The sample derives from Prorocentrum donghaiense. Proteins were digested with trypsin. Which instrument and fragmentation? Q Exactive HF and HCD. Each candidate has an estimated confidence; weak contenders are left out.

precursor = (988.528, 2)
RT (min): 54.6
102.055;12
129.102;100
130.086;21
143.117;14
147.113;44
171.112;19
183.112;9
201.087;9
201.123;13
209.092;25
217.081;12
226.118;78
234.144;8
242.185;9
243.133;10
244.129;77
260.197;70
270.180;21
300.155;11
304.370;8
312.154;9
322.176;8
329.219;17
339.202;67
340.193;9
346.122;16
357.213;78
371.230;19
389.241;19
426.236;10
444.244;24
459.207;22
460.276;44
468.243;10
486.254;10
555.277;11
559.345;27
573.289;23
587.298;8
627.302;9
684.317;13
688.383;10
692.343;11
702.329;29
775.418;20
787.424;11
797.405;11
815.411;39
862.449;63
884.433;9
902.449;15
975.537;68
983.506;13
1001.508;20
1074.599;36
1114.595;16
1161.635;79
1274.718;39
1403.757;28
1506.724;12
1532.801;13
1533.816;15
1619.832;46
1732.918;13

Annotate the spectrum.
147.113 y1 | 260.197 y2 | 389.241 y3 | 460.276 y4 | 559.345 y5 | 688.383 y6 | 775.418 y7 | 862.449 y8 | 975.537 y9 | 1074.599 y10 | 1161.635 y11 | 1274.718 y12 | 1403.757 y13 | 1532.801 y14 | 1619.832 y15 | 1732.918 y16 | 244.129 b2 | 357.213 b3 | 444.244 b4 | 573.289 b5 | 702.329 b6 | 815.411 b7 | 902.449 b8 | 1001.508 b9 | 1114.595 b10 | 129.102 y1-H2O | 130.086 y1-NH3 | 242.185 y2-H2O | 371.230 y3-H2O | 226.118 b2-H2O | 339.202 b3-H2O | 426.236 b4-H2O | 555.277 b5-H2O | 684.317 b6-H2O | 797.405 b7-H2O | 884.433 b8-H2O | 983.506 b9-H2O | 329.219 a3 | 787.424 a7 | 143.117 int(VA-CO) | 171.112 int(VA) | 183.112 int(LS-H2O) | 201.087 int(AE) | 201.123 int(LS) | 217.081 int(SE) | 243.133 int(EL) | 300.155 int(EVA) | 346.122 int(SEE) | 459.207 int(LSEE) | 102.055 imm E | 1533.816 y14 iso1

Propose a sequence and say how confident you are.
DKLSEELSVLSSEVAELK
Confidence: secure, 99%

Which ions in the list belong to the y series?
y1, y2, y3, y4, y5, y6, y7, y8, y9, y10, y11, y12, y13, y14, y15 and y16.